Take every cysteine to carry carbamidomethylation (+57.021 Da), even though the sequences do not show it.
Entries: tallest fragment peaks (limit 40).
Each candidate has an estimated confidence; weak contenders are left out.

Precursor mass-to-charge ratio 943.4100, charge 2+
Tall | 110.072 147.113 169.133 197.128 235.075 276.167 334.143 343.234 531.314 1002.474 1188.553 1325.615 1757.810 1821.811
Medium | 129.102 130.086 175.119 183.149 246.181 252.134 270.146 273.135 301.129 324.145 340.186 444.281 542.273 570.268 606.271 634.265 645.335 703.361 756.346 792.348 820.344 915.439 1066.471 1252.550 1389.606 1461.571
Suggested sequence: M(+15.99)SVYHWSM(+15.99)EGDSTPVK 0.99
Mods: oxidation on M1 and oxidation on M8 | Monoisotopic mass: 1884.8022 Da | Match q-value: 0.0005 | Precursor neutral mass: 1884.805 Da
Fragment assignments: 110.072: Imm-H, 129.102: y1-H2O, 130.086: y1-NH3, 147.113: y1, 169.133: int PV-CO, 197.128: int PV, 235.075: b2, 246.181: y2, 270.146: b3-CH4SO, 273.135: int YH-CO, 301.129: int YH, 324.145: int HW, 334.143: b3, 343.234: y3, 444.281: y4, 531.314: y5, 570.268: b5-CH4SO, 606.271: a5, 634.265: b5, 703.361: y7, 756.346: b6-CH4SO, 792.348: a6, 820.344: b6, 915.439: y9-CH4SO, 1002.474: y10-CH4SO, 1066.471: y10, 1188.553: y11-CH4SO, 1252.550: y11, 1325.615: y12-CH4SO, 1389.606: y12

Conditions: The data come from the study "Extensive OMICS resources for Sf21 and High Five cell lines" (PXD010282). Species listed for the study: Spodoptera frugiperda and Trichoplusia ni. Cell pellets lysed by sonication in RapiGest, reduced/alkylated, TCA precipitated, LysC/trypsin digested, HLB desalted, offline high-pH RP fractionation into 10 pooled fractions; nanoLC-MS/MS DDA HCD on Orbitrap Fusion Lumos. Proteins were proteolysed with trypsin. The software merged each recognised isotope cluster into one peak at charge 1.